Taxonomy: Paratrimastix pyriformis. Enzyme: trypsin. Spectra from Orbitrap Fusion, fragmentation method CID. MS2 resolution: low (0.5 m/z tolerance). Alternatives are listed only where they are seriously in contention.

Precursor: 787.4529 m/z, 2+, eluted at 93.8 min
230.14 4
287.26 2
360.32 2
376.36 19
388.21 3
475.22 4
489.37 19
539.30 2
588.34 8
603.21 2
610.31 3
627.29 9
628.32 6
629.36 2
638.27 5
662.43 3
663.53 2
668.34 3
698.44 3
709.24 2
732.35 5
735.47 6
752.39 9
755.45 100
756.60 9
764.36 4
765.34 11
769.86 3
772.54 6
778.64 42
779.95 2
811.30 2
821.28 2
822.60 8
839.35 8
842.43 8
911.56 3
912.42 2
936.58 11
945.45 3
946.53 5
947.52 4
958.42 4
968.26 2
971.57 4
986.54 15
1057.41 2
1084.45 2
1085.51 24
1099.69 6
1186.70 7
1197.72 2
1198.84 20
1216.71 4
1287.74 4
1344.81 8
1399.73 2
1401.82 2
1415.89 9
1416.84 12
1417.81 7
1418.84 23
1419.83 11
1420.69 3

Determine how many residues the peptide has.
Length: 10 residues.

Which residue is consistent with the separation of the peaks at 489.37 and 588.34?
That is a gap of 98.97, so it matches valine (V) (residue mass 99.07).

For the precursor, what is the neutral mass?
1572.891 Da [(m/z − 1.00728) × 2].

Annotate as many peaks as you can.
287.26 (b1), 360.32 (a2), 376.36 (y1), 388.21 (b2), 475.22 (b3), 489.37 (y2), 588.34 (y3), 610.31 (a4), 638.27 (b4), 752.39 (b5), 778.64 (parent-H2O(2+)), 822.60 (y5), 839.35 (b6), 936.58 (y6), 986.54 (b7), 1085.51 (b8), 1099.69 (y7), 1186.70 (y8), 1198.84 (b9), 1287.74 (y9)

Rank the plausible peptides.
[TMT6plex]-GTSYNSFVLK[TMT6plex]
Conf.: 99%

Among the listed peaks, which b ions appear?
b1, b2, b3, b4, b5, b6, b7, b8 and b9.

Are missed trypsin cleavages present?
None were missed.

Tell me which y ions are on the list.
y1, y2, y3, y5, y6, y7, y8 and y9.

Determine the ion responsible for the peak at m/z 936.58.
m/z 936.58 is identified as y6, representing the last 6 residues (NSFVLK), charge 1+.